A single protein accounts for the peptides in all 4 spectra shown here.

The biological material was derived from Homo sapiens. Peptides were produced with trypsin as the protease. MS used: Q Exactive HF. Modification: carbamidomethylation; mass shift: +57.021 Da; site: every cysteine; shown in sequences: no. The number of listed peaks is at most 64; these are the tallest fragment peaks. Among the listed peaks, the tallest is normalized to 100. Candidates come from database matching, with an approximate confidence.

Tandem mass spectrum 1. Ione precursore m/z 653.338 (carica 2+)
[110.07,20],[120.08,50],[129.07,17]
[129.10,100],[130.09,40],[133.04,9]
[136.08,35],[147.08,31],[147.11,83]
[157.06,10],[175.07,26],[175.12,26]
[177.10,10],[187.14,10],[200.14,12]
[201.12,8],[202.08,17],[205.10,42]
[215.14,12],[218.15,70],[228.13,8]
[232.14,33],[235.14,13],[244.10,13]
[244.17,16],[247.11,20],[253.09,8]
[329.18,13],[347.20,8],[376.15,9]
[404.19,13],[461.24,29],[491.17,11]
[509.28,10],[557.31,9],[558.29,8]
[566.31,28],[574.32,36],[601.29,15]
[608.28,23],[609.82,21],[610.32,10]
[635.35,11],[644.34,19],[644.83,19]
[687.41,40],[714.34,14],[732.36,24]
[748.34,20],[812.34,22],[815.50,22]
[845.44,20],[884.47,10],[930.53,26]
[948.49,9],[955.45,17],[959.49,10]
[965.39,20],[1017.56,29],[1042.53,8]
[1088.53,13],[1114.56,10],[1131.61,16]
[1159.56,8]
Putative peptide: SSNSDKLLNEAK
Certainty: 0.99
Close rivals: none
Identified fragments: y1-H2O (129.10), y1 (147.11), y2 (218.15), y1-NH3 (130.09), y6 (687.41), y5 (574.32), a2 (147.08), y9 (1017.56), y4 (461.24), y10²⁺ (566.31), b2 (175.07), y8 (930.53), b7 (732.36), y7 (815.50), y11²⁺ (609.82), b8 (845.44), parent-NH3²⁺ (644.83), parent-H2O²⁺ (644.34), int(SN) (202.08), y10 (1131.61), b7-H2O (714.34), b10 (1088.53), int(NE) (244.10), y3-H2O (329.18), y2-H2O (200.14), b5 (491.17), y9²⁺ (509.28), y10-NH3 (1114.56), b9 (959.49), b2-H2O (157.06), b4 (376.15), int(LN) (228.13), y3 (347.20), b11 (1159.56), y2-NH3 (201.12)

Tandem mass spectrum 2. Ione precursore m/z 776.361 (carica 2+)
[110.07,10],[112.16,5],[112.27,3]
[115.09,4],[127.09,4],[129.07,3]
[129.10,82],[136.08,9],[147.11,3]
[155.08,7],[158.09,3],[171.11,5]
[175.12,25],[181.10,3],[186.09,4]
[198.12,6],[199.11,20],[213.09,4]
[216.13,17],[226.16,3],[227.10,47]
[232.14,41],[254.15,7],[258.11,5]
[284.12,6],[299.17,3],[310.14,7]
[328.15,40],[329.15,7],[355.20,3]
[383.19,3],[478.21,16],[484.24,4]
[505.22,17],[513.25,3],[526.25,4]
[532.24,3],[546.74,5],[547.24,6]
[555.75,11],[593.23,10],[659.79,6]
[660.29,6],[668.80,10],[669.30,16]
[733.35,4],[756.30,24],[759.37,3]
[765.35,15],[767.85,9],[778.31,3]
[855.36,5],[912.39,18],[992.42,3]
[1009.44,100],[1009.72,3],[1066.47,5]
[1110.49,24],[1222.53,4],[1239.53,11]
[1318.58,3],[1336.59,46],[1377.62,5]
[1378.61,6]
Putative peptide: SKPETPGVYDMDGR
Certainty: 0.99
Close rivals: none
Identified fragments: y9 (1009.44), int(PE) (227.10), y12 (1336.59), y2 (232.14), int(PET) (328.15), y1 (175.12), y6 (756.30), y10 (1110.49), b2-NH3 (199.11), y8 (912.39), b2 (216.13), y9²⁺ (505.22), y4 (478.21), y12²⁺+i (669.30), y11 (1239.53), y10²⁺ (555.75), y12²⁺ (668.80), y5 (593.23), parent-NH3²⁺ (767.85), immonium Y (136.08), int(PGV) (254.15), int(PG) (155.08), int(PET-H2O) (310.14), y10-NH3²⁺ (547.24), b2-H2O (198.12), y12-H2O²⁺+i (660.29), y12-H2O²⁺ (659.79), y10-H2O²⁺ (546.74), b13 (1377.62), y7 (855.36), b5-NH3 (526.25), int(PG-CO) (127.09), y9-NH3 (992.42), int(KP) (226.16), int(PGVYD) (532.24), y12-H2O (1318.58), int(KPE) (355.20), y1-NH3 (158.09)

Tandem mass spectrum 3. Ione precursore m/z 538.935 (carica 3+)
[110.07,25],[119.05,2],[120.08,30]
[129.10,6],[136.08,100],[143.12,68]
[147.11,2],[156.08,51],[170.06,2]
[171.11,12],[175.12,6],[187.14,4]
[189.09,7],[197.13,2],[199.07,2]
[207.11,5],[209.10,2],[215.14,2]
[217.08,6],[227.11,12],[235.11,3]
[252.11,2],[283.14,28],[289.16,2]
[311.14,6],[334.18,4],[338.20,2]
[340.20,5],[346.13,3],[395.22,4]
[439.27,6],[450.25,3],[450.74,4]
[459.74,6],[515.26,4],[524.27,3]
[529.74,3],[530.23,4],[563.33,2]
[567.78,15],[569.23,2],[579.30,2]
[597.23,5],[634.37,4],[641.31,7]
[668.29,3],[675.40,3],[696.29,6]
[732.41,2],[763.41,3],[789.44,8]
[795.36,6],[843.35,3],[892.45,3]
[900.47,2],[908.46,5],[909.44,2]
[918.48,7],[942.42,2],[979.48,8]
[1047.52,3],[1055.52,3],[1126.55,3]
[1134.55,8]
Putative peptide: GIYFSEEGGHVVLAH
Certainty: 0.99
Close rivals: none
Identified fragments: immonium Y (136.08), a2 (143.12), y1 (156.08), immonium F (120.08), int(YF-CO) (283.14), immonium H (110.07), y11²⁺ (567.78), b2 (171.11), y2 (227.11), y8 (789.44), y11 (1134.55), y12²⁺ (641.31), y9 (918.48), int(YF) (311.14), y9²⁺ (459.74), y4 (439.27), int(FS-CO) (207.11), y3 (340.20), y10-H2O²⁺ (515.26), y8²⁺ (395.22), b3 (334.18), b10-H2O²⁺ (530.23), y9-H2O²⁺ (450.74), y10²⁺ (524.27), int(FS) (235.11), y10 (1047.52), y6 (675.40), y9-H2O (900.47), y2-H2O (209.10), y6²⁺ (338.20), int(GGH) (252.11), y7 (732.41)

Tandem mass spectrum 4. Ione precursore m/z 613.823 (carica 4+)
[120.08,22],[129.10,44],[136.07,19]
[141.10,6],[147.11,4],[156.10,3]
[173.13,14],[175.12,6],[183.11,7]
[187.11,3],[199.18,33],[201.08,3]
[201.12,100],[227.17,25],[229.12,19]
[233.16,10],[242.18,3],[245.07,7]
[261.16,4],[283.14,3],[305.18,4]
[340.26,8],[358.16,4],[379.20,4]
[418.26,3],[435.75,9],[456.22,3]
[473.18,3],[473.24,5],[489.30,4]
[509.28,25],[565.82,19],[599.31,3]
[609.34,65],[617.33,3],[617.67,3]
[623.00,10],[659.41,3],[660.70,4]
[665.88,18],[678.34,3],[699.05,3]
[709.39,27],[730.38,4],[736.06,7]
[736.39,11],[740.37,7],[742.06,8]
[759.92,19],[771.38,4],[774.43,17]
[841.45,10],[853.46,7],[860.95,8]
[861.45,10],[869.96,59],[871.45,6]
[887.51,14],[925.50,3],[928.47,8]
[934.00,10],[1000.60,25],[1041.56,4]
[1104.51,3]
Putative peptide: DLEDLKGYTSLSLFLQRPNSR
Certainty: 0.99
Close rivals: none
Identified fragments: a2 (201.12), y10²⁺ (609.34), y15²⁺ (869.96), y12²⁺ (709.39), y8²⁺ (509.28), immonium F (120.08), b2 (229.12), y13²⁺ (759.92), immonium Y (136.07), y9²⁺ (565.82), y11²⁺ (665.88), y14²⁺ (841.45), y16²⁺ (934.00), y15-NH3²⁺ (861.45), int(LF-CO) (233.16), y16³⁺ (623.00), y7²⁺ (435.75), y19³⁺ (742.06), y15-H2O²⁺ (860.95), y6-NH3 (740.37), int(ED) (245.07), y7-NH3 (853.46), y1 (175.12), y4 (473.24), y17³⁺ (660.70), int(LF) (261.16), y6²⁺ (379.20), b7 (771.38), b3 (358.16), b4 (473.18), int(LK) (242.18), y16-NH3²⁺ (925.50), y18³⁺ (699.05), y4-NH3 (456.22), b10-H2O (1104.51)

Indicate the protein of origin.
Laminin subunit alpha-3 (LAMA3, Q16787).